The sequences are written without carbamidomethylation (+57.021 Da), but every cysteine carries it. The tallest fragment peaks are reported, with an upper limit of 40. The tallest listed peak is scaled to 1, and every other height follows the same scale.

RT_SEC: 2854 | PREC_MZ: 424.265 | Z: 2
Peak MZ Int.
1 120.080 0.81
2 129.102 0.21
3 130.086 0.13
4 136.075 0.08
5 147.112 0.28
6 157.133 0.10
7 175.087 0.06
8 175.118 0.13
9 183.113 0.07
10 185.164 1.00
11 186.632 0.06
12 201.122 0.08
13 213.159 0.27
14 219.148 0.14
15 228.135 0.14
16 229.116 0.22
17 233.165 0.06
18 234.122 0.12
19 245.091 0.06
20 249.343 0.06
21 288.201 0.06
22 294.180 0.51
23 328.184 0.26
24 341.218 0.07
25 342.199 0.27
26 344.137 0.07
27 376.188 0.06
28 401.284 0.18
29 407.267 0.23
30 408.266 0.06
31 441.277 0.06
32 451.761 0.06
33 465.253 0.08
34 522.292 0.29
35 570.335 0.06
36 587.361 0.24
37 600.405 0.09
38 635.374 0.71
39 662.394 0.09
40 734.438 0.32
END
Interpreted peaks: y1 +K 147.112, y2 +F 294.180, y3 +L 407.267, y4 +D 522.292, y5 +L 635.374, y6 +V 734.438, b2 +IV 213.159, b4 +LD 441.277, y1-H2O 129.102, y1-NH3 130.086, a2 185.164, internal LD-CO 201.122, internal LD 229.116, internal VLD 328.184, internal LDL 342.199, internal DLF 376.188, imm. F 120.080
Possible sequences:
- IVLDLFK, 50%
- IVLDIFK, 50%
Observed mass: 846.515 Da

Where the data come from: Proteolytic enzyme: trypsin. MS2 spectra: HCD, acquired on Orbitrap Exploris 480.